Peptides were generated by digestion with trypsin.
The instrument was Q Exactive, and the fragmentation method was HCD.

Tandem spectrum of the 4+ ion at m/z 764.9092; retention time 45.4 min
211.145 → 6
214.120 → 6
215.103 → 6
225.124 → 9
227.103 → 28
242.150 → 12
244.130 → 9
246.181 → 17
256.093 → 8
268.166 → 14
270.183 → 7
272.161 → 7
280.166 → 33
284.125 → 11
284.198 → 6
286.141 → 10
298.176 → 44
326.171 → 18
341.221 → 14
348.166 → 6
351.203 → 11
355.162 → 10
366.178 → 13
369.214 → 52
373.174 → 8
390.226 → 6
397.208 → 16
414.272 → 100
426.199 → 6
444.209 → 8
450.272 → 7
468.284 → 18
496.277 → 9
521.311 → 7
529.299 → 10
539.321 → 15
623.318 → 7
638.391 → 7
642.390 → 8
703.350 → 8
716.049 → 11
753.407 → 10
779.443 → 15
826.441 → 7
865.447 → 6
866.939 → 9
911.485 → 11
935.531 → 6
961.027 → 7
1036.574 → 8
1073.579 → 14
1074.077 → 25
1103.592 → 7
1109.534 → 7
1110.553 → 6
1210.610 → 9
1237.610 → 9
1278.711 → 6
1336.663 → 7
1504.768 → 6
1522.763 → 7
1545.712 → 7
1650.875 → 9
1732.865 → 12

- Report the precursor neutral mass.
  Take the m/z, subtract 1.00728, multiply what remains by 4, and you get 3055.608 Da.

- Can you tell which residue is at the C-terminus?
  Lysine [K].

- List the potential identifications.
  1. PSLAVAVDSAPEVAVKEDLETGVHLDPAVK: secure, 99%

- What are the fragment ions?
  246.181 -> y2 | 414.272 -> y4 | 529.299 -> y5 | 642.390 -> y6 | 779.443 -> y7 | 390.226 -> y7²⁺ | 935.531 -> y9 | 1036.574 -> y10 | 1278.711 -> y12 | 1522.763 -> y14 | 1650.875 -> y15 | 1073.579 -> y20²⁺ | 716.049 -> y20³⁺ | 298.176 -> b3 | 369.214 -> b4 | 468.284 -> b5 | 539.321 -> b6 | 638.391 -> b7 | 753.407 -> b8 | 911.485 -> b10 | 1504.768 -> y14-H2O | 280.166 -> b3-H2O | 351.203 -> b4-H2O | 450.272 -> b5-H2O | 521.311 -> b6-H2O | 270.183 -> a3 | 341.221 -> a4 | 215.103 -> internal VD | 227.103 -> internal PE | 242.150 -> internal AVA | 268.166 -> internal PAV | 272.161 -> internal SLA | 284.125 -> internal DPA | 284.198 -> internal LAV | 286.141 -> internal AVD | 326.171 -> internal PEV | 355.162 -> internal KED-H2O | 366.178 -> internal HLD | 373.174 -> internal KED | 397.208 -> internal APEV | 496.277 -> internal PEVAV | 1074.077 -> y20²⁺ M+1